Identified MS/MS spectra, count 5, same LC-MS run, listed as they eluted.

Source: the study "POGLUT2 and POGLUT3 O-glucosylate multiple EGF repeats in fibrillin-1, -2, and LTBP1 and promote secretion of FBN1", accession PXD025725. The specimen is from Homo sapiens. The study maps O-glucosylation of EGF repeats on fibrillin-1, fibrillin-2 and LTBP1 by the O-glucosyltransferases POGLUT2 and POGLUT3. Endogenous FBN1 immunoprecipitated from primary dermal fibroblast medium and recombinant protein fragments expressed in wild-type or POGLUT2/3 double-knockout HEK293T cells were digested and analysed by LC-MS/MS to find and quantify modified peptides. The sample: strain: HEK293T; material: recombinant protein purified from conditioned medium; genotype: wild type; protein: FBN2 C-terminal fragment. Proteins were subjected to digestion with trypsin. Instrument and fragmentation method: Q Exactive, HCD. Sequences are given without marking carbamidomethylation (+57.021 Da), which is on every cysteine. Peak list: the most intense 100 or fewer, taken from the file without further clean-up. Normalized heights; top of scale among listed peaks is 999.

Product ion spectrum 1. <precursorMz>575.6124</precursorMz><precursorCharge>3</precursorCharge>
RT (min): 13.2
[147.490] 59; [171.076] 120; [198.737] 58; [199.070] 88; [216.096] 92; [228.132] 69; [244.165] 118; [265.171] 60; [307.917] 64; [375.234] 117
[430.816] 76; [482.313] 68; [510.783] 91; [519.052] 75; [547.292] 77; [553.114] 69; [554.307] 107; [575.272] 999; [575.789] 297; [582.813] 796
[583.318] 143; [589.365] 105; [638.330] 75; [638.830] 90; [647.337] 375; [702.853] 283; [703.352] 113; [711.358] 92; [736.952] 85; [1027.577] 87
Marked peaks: 199.070 (b(2)-H2O) | 216.096 (SQ internal) | 375.234 (y(3)) | 510.783 (y(9) 2+) | 554.307 (y(10) 2+) | 582.813 (y(11) 2+) | 583.318 (y(11) 2+ iso1) | 589.365 (y(5)) | 638.330 (y(12)-H2O 2+) | 638.830 (y(12)-NH3 2+) | 647.337 (y(12) 2+) | 702.853 (y(13)-NH3 2+) | 703.352 (y(13)-NH3 2+ iso1) | 711.358 (y(13) 2+)
Candidates:
  ESSQEGSTSDKTILSR [probable]
Backbone bonds with an ion: 7 of 15
Protein match: Semaphorin-3D (SEMA3D, O95025)
Observed mass: 1723.815 Da

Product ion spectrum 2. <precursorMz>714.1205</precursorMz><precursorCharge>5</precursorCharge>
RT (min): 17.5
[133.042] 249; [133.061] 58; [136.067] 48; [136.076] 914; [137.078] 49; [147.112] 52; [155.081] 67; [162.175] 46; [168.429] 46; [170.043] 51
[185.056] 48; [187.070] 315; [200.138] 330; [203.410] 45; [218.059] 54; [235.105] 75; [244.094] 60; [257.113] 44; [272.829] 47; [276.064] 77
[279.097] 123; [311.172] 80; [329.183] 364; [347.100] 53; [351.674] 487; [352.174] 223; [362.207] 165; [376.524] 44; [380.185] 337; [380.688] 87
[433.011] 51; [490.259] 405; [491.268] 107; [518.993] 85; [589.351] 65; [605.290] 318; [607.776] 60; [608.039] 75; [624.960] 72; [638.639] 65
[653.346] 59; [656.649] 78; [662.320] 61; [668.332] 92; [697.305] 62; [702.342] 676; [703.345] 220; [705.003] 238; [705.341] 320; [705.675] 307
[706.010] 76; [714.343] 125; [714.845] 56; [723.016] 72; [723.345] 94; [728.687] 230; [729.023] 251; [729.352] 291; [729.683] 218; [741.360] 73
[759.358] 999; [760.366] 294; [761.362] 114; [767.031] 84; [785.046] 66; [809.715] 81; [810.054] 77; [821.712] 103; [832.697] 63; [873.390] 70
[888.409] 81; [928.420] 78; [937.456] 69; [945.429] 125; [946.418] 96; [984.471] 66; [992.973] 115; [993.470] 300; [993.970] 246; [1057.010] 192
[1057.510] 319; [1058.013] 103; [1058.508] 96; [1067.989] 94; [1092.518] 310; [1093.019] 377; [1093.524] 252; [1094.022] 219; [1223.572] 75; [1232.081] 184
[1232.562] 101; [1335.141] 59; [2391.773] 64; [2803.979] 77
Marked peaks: 133.042 (immonium C(cam)) | 136.076 (immonium Y) | 137.078 (immonium Y iso1) | 147.112 (y(1)) | 155.081 (GP internal) | 187.070 (GE internal) | 200.138 (b(2)) | 218.059 (CG internal) | 244.094 (GEG internal) | 276.064 (DC internal) | 279.097 (YD internal) | 311.172 (b(3)-H2O) | 329.183 (b(3)) | 347.100 (CGE internal) | 351.674 (y(7) 2+) | 352.174 (y(7) 2+ iso1) | 362.207 (y(3)) | 380.185 (y(8) 2+) | 380.688 (y(8) 2+ iso1) | 490.259 (y(5)) | 491.268 (y(5) iso1) | 605.290 (y(6)) | 662.320 (b(17) 3+) | 702.342 (y(7)) | 703.345 (y(7) iso1) | 705.003 (b(18) 3+) | 705.341 (b(18) 3+ iso1) | 705.675 (b(18) 3+ iso2) | 706.010 (b(18) 3+ iso3) | 728.687 (b(19) 3+) | 729.023 (b(19) 3+ iso1) | 729.352 (b(19) 3+ iso2) | 729.683 (b(19) 3+ iso3) | 741.360 (y(8)-H2O) | 759.358 (y(8)) | 760.366 (y(8) iso1) | 888.409 (y(9)) | 945.429 (y(10)) | 984.471 (b(17)-NH3 2+) | 992.973 (b(17) 2+) | 1057.010 (b(18) 2+) | 1057.510 (b(18) 2+ iso1) | 1058.013 (b(18) 2+ iso2) | 1058.508 (b(18) 2+ iso3) | 1092.518 (b(19) 2+) | 1093.019 (b(19) 2+ iso1) | 1093.524 (b(19) 2+ iso2) | 1094.022 (b(19) 2+ iso3)
Candidates:
  AKEPVDCEAQKEHTFTIQAYDCGEGPDGANTK [probable]
Backbone bonds with an ion: 13 of 31
Protein match: Calsyntenin-3 (CLSTN3, Q9BQT9)
Observed mass: 3565.566 Da

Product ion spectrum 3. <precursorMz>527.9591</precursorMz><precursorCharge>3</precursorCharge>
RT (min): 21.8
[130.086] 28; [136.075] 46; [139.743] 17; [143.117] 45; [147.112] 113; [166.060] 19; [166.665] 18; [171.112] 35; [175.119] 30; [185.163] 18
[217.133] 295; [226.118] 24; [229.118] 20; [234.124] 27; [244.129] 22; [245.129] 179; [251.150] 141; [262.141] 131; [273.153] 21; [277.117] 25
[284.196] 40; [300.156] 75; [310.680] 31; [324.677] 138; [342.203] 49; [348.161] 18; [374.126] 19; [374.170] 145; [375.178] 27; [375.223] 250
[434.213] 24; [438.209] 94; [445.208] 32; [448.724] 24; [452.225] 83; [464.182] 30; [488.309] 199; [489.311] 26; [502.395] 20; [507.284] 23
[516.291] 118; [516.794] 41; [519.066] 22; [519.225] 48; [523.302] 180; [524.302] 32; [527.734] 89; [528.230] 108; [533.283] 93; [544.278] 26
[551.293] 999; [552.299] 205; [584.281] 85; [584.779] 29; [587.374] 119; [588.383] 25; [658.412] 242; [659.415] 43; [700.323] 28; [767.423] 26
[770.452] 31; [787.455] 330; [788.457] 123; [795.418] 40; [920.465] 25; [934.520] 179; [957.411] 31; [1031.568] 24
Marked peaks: 130.086 (y(1)-NH3) | 143.117 (AV-CO internal) | 147.112 (y(1)) | 171.112 (AV internal) | 217.133 (PF-CO internal) | 229.118 (LD internal) | 244.129 (y(2)-H2O) | 245.129 (PF internal) | 251.150 (b(2)) | 262.141 (y(2)) | 277.117 (FE internal) | 284.196 (AVI internal) | 300.156 (EAV internal) | 324.677 (b(7) 2+) | 342.203 (ILD internal) | 374.170 (PFE internal) | 375.223 (y(3)) | 434.213 (b(5)-H2O) | 445.208 (PFEA internal) | 452.225 (b(5)) | 488.309 (y(4)) | 489.311 (y(4) iso1) | 507.284 (y(9)-H2O 2+) | 516.291 (y(9) 2+) | 516.794 (y(9) 2+ iso1) | 523.302 (a(6)) | 524.302 (a(6) iso1) | 533.283 (b(6)-H2O) | 544.278 (PFEAV internal) | 551.293 (b(6)) | 552.299 (b(6) iso1) | 587.374 (y(5)) | 658.412 (y(6)) | 659.415 (y(6) iso1) | 767.423 (a(8)) | 787.455 (y(7)) | 788.457 (y(7) iso1) | 795.418 (b(8)) | 934.520 (y(8)) | 1031.568 (y(9))
Candidates:
  LHGSGVPFEAVILDK [secure]
Backbone bonds with an ion: 11 of 14
Protein match: Calsyntenin-3 (CLSTN3, Q9BQT9)
Observed mass: 1580.855 Da

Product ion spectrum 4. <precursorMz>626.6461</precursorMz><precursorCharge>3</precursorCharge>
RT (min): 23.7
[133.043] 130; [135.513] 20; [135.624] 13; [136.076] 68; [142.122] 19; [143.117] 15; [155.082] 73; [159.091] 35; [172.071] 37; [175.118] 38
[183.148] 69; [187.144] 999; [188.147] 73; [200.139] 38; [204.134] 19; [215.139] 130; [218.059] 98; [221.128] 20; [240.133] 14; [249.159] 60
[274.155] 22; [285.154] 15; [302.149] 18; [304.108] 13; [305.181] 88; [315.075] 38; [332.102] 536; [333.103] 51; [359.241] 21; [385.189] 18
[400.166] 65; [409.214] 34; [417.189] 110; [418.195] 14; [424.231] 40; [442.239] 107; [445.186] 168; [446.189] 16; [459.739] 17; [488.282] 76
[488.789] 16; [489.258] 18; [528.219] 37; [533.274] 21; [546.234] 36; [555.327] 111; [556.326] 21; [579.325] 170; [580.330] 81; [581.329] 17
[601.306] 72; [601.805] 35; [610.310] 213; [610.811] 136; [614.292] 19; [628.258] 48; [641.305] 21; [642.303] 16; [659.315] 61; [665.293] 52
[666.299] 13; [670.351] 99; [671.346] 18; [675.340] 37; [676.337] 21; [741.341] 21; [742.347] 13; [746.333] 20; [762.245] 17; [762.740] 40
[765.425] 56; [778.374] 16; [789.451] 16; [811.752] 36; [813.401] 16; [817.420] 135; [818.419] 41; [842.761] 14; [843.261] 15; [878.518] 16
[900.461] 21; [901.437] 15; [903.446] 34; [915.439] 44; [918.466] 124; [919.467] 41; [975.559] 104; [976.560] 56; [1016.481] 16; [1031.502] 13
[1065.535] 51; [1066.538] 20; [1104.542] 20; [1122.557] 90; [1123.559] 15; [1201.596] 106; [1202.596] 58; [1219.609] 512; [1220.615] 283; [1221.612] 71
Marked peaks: 133.043 (immonium C(cam)) | 155.082 (PG internal) | 172.071 (GN internal) | 187.144 (a(2)) | 188.147 (a(2) iso1) | 204.134 (y(2)) | 215.139 (b(2)) | 218.059 (CG internal) | 285.154 (GNI internal) | 302.149 (PGF internal) | 305.181 (y(3)) | 332.102 (CGN internal) | 333.103 (CGN internal iso1) | 409.214 (y(7) 2+) | 424.231 (y(4)-H2O) | 442.239 (y(4)) | 445.186 (ICGN internal) | 446.189 (ICGN internal iso1) | 459.739 (y(8) 2+) | 528.219 (b(5)-H2O) | 533.274 (y(9) 2+) | 546.234 (b(5)) | 555.327 (y(5)) | 556.326 (y(5) iso1) | 601.306 (y(11)-H2O 2+) | 601.805 (y(11)-H2O 2+ iso1) | 610.310 (y(11) 2+) | 610.811 (y(11) 2+ iso1) | 641.305 (b(6)-H2O) | 642.303 (b(6)-H2O iso1) | 659.315 (b(6)) | 665.293 (PGFTFD internal) | 666.299 (PGFTFD internal iso1) | 670.351 (y(6)) | 778.374 (b(14)-H2O 2+) | 817.420 (y(7)) | 818.419 (y(7) iso1) | 900.461 (y(8)-H2O) | 901.437 (y(8)-NH3) | 918.466 (y(8)) | 919.467 (y(8) iso1) | 1065.535 (y(9)) | 1066.538 (y(9) iso1) | 1104.542 (y(10)-H2O) | 1122.557 (y(10)) | 1123.559 (y(10) iso1) | 1201.596 (y(11)-H2O) | 1202.596 (y(11)-H2O iso1) | 1219.609 (y(11)) | 1220.615 (y(11) iso1) | 1221.612 (y(11) iso2)
Candidates:
  TICGNIPGFTFDIHTGK [secure]
Backbone bonds with an ion: 12 of 16
Protein match: Fibrillin-2 (FBN2, P35556)
Observed mass: 1876.916 Da

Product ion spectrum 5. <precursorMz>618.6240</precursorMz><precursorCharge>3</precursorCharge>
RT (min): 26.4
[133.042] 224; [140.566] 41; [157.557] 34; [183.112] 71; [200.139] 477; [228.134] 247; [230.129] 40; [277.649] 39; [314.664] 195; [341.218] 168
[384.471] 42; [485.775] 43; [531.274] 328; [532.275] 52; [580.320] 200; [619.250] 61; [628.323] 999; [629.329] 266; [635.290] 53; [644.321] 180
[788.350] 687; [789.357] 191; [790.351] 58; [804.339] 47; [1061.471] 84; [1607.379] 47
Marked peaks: 133.042 (immonium C(cam)) | 200.139 (a(2)) | 228.134 (b(2)) | 314.664 (y(6) 2+) | 341.218 (b(3)) | 531.274 (y(5)) | 532.275 (y(5) iso1) | 628.323 (y(6)) | 629.329 (y(6) iso1) | 788.350 (y(7)) | 789.357 (y(7) iso1) | 1061.471 (y(9))
Candidates:
  NLIGTFM(+15.99)CICPPGMAR [probable]
Backbone bonds with an ion: 6 of 15
Protein match: Fibrillin-2 (FBN2, P35556)
Observed mass: 1852.850 Da